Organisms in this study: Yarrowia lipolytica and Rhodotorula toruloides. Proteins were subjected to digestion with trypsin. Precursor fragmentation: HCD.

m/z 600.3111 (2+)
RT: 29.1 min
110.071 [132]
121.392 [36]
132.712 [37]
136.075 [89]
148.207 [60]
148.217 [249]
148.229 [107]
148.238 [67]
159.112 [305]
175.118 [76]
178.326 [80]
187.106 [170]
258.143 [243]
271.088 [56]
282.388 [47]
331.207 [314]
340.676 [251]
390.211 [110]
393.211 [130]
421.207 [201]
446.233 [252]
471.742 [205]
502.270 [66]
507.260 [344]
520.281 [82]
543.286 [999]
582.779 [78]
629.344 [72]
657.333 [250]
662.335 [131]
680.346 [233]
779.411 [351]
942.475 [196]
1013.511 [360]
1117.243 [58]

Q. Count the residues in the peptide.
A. It has 11 residues.

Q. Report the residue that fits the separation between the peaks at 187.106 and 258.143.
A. Gap 71.037: alanine (A), residue mass 71.037.

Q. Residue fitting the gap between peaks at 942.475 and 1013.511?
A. Between the peaks lies a gap of 71.036, matching alanine (A), for which the residue mass is 71.037.

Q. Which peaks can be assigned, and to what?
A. 110.071 (H immonium) | 136.075 (Y immonium) | 159.112 (a2) | 175.118 (y1) | 187.106 (b2) | 258.143 (b3) | 331.207 (y3) | 340.676 (y6 2+) | 390.211 (y7 2+) | 393.211 (a4) | 421.207 (b4) | 446.233 (y4) | 471.742 (y8 2+) | 507.260 (y9 2+) | 543.286 (y5) | 657.333 (b6) | 680.346 (y6) | 779.411 (y7) | 942.475 (y8) | 1013.511 (y9)

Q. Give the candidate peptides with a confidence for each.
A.
1) SVAYVHPN(deam)GVR	98%

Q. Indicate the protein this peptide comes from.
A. Ribosome biogenesis protein ERB1 (ERB1, A0A511KB76, Rhodotorula toruloides), residues 512 to 522; number of other genes with the same peptide: 1.